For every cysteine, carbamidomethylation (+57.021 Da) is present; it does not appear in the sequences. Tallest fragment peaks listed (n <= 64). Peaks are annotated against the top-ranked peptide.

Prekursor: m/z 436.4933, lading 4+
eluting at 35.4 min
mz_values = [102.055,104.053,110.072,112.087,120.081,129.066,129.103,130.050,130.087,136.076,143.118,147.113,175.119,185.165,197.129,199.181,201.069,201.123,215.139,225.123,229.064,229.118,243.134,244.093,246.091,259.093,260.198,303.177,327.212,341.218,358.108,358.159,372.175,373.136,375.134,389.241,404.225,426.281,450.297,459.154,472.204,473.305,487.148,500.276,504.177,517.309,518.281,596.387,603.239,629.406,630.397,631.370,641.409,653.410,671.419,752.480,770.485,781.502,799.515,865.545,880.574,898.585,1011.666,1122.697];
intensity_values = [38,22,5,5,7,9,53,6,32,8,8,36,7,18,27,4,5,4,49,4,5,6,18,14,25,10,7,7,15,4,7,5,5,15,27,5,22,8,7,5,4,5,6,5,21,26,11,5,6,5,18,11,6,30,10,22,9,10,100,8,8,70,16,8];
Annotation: {"147.11": "y1", "473.31": "y4", "629.41": "y5", "799.52": "y7", "898.59": "y8", "1011.67": "y9", "246.09": "b2", "375.13": "b3", "504.18": "b4", "603.24": "b5", "129.10": "y1-18", "130.09": "y1-17", "781.50": "y7-18", "880.57": "y8-18", "1122.70": "y10-18", "229.06": "b2-17", "358.11": "b3-17", "487.15": "b4-17", "201.12": "int(EV-28)", "229.12": "int(EV)", "244.09": "int(NE)", "259.09": "int(EE)", "327.21": "int(GIR)", "358.16": "int(EEV)", "373.14": "int(NEE)", "426.28": "int(VGIR)", "472.20": "int(NEEV)", "102.06": "E immonium", "104.05": "M immonium", "112.09": "R-17 immonium"}
Suggested sequence: MNEEVEIVGIRPTKK
Assignment confidence: 0.99
Not ruled out: none close
Elemental formula: C75H131N21O24S
Cleavages seen: 10 of 14
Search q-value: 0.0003
From protein: Elongation factor Tu (tuf, S5ZR24)
Protein positions: 240-254
Residues whose order the peaks leave open: M1-N2, G9-I10, P12-K14
Probable second peptide in the scan: ELILTAGR, charge 2, m/z 436.76; its peaks: y1 175.12, b2 243.13, y3 303.18, y4 404.23, y5 517.31, y6 630.40

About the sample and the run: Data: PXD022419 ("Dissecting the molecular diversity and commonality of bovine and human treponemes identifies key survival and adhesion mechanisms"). Sample conditions: organism: Treponema pedis; material: cell pellet. Protease for the digest: trypsin. Instrument = Q Exactive.